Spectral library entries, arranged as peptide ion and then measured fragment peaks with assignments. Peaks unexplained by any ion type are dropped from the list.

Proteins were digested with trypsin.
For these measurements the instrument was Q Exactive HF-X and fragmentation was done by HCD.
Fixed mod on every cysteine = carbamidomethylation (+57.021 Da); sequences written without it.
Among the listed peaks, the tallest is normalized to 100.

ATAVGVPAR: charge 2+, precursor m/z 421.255
145.10 / 20 "a2"
155.08 / 33 "b2-H2O"
173.09 / 34 "b2"
175.12 / 20 "y1"
226.12 / 47 "b3-H2O"
244.13 / 12 "b3"
326.19 / 12 "y3-NH3"
343.21 / 26 "y3"
442.29 / 8 "y4"
499.31 / 100 "y5"
598.38 / 35 "y6"
669.41 / 41 "y7"
Confidence: 99%